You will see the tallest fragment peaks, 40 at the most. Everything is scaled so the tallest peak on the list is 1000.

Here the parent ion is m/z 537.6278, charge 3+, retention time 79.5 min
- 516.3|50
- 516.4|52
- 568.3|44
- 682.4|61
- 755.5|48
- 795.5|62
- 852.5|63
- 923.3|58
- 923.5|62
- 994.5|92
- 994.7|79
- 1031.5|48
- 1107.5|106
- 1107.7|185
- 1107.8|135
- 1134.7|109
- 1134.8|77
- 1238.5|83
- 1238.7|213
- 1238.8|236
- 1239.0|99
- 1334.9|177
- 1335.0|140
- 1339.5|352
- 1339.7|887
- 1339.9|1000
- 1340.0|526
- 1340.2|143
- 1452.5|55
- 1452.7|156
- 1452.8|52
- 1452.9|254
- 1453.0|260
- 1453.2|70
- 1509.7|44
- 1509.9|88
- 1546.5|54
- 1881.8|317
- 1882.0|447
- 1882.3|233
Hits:
1. TGITMLAAGIGNIH(+57.02)GK (0.65)
Annotated peaks:
682.4	y6
755.5	y15^2+
795.5	y7
852.5	y8
923.5	y9
994.5	y10
1107.7	y11
1238.8	y12
1339.9	y13
1453.0	y14
1509.9	y15

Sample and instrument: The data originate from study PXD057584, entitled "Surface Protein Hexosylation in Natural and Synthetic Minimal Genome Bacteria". The study's record names Mycoplasmoides genitalium G37 and Mycoplasma mycoides subsp. capri str. GM12. The protein sample was treated with trypsin for digestion. For these measurements the instrument was LTQ Orbitrap Velos Pro. Fragment m/z values are accurate only to about 0.5.